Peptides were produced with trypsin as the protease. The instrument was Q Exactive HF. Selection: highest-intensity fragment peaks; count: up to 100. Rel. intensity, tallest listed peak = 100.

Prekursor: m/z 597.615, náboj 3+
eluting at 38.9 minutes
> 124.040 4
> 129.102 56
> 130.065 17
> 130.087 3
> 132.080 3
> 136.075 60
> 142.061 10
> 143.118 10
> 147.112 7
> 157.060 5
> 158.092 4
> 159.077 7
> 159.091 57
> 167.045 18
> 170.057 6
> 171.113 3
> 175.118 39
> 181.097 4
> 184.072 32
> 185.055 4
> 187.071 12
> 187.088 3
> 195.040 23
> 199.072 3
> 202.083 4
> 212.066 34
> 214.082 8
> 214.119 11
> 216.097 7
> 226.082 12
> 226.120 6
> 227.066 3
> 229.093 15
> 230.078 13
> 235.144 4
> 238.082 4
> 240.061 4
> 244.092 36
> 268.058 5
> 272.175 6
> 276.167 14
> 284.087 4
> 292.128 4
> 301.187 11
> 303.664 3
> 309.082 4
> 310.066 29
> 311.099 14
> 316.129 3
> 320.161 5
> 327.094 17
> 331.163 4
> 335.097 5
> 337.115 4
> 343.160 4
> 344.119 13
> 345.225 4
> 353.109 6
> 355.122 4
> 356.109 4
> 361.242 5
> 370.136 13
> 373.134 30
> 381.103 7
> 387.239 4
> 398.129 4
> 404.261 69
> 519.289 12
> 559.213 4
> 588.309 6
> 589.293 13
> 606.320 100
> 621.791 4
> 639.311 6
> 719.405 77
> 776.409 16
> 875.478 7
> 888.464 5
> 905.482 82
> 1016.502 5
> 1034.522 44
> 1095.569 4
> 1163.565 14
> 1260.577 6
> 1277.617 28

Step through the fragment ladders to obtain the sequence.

The precursor at m/z 597.615, charge 3+, has a neutral mass of 1789.823 Da.

y series read C-terminus first; origin at water plus a proton (19.018):
y1 175.118: +156.100 = R
y2 276.167: +101.049 = T
y3 404.261: +128.094 = K
y4 519.289: +115.028 = D
y5 606.320: +87.031 = S
y6 719.405: +113.085 = L/I
y7 905.482: +186.077 = W
y8 1034.522: +129.040 = E
y9 1163.565: +129.043 = E
y10 1277.617: +114.052 = N
Last y ion to whole peptide (MH+): 513.21 = an unresolved gap

Here is the b series, read from the N-terminus and starting from a proton (1.007):
b2 229.093: +228.086 = possibly M + P, or N + N (order not shown)
b3 344.119: +115.026 = D

Between the cleavages of b 344.119 and y 1277.617, by the precursor mass: 170.10 = possibly A + V, or G + L/I (order not shown)

Reading, N- to C-terminus: <228.086>D<170.10>NEEWLSDKTR (unresolved stretches are given as masses). Read L as L or I.

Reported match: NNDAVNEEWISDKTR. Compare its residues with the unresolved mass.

NN weighs 228.086, for the gap of 228.086.
AV weighs 170.106, for the gap of 170.10.
The whole peptide comes to 1789.823 Da, against 1789.823 measured.

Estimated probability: 99%
What each peak is: [(175.118, "y1"), (276.167, "y2"), (404.261, "y3"), (519.289, "y4"), (606.320, "y5"), (303.664, "y5 2+"), (719.405, "y6"), (905.482, "y7"), (1034.522, "y8"), (1163.565, "y9"), (1277.617, "y10"), (639.311, "y10 2+"), (229.093, "b2"), (344.119, "b3"), (158.092, "y1-NH3"), (387.239, "y3-NH3"), (588.309, "y5-H2O"), (589.293, "y5-NH3"), (888.464, "y7-NH3"), (1260.577, "y10-NH3"), (212.066, "b2-NH3"), (327.094, "b3-NH3"), (398.129, "b4-NH3"), (316.129, "a3"), (143.118, "int(AV-CO)"), (159.077, "int(DA-CO)"), (171.113, "int(AV)"), (187.071, "int(DA)"), (202.083, "int(ND-CO)"), (214.119, "int(VN)"), (216.097, "int(NE-CO)"), (226.082, "int(NE-H2O)"), (230.078, "int(ND)"), (244.092, "int(NE)"), (331.163, "int(SDK)"), (343.160, "int(VNE)"), (355.122, "int(NEE-H2O)"), (373.134, "int(NEE)"), (559.213, "int(NEEW)"), (159.091, "imm(W)")]
Probable co-eluting peptide: VGYVDQATTLK/2 at m/z 597.82, with y1 147.112, b3 320.161, y3 361.242, y7 776.409, y8 875.478, y10 1095.569